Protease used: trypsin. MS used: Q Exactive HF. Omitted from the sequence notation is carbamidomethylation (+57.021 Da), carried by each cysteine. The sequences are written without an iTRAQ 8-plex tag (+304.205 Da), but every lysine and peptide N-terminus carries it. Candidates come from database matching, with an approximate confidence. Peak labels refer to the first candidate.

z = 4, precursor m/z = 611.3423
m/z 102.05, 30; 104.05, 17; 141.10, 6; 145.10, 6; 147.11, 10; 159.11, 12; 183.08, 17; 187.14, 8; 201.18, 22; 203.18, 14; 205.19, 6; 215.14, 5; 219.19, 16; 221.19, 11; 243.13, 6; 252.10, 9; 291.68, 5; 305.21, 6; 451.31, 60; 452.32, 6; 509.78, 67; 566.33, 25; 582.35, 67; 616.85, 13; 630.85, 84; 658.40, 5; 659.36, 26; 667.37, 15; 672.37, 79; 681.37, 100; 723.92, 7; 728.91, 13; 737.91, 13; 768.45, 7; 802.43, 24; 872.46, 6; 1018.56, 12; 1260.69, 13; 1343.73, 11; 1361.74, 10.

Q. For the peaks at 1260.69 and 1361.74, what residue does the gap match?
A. Difference 101.05, in line with threonine (T) (residue mass 101.05).

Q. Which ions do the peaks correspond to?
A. {"451.31": "y1", "582.35": "y2", "291.68": "y2(2+)", "768.45": "y4", "1018.56": "b6", "509.78": "b6(2+)", "566.33": "b7(2+)", "1260.69": "b8", "630.85": "b8(2+)", "1361.74": "b9", "681.37": "b9(2+)", "737.91": "b10(2+)", "802.43": "b11(2+)", "1343.73": "b9-H2O", "672.37": "b9-H2O(2+)", "728.91": "b10-H2O(2+)", "872.46": "b13-H2O(2+)", "187.14": "int TI-CO", "215.14": "int TI", "243.13": "int IE", "102.05": "Imm-E", "104.05": "Imm-M"}

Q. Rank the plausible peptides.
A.
#1 TIRPMDIETIEASVMK (99%)